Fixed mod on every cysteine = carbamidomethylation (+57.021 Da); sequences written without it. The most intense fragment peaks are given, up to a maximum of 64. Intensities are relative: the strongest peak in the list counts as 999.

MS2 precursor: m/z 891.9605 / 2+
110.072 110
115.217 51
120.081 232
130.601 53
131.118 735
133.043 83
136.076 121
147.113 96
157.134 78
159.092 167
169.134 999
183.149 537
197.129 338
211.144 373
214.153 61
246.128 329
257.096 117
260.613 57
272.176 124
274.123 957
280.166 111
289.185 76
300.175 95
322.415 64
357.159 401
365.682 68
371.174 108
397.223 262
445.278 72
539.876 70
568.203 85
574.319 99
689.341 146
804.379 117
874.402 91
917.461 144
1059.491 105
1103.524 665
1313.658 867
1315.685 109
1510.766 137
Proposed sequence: LCPVPIWIDDEGVAAK
Certainty: 99%
Other possibilities: none
Modified residues: only the fixed ones; Calculated monoisotopic mass: 1781.9022 Da; Protein: TldD/PmbA (TPE_2187, S6A4Q5); Protein positions: 287-302; Observed mass: 1781.906 Da; Order not fixed by the main ion series: L1-C2, P5-I6, G12-V13
Assigned peaks:
ion	m/z
y1	147.113
y3	289.185
y5	445.278
y6	574.319
y7	689.341
y8	804.379
y9	917.461
y10	1103.524
y12	1313.658
b2	274.123
b3	371.174
a2	246.128
internal PV-CO	169.134
internal PI-CO	183.149
internal PV	197.129
internal PI	211.144
internal CPV	357.159
internal PIW	397.223
imm(C(cam))	133.043
imm(W)	159.092

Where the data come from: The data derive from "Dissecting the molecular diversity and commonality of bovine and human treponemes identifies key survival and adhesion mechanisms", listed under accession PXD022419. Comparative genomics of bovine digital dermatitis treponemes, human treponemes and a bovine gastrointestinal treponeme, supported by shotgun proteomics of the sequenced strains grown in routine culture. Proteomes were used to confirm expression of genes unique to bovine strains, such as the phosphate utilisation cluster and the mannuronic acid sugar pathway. Sample details: organism: Treponema pedis; material: cell pellet. Digestion enzyme: trypsin. MS/MS acquired on Q Exactive.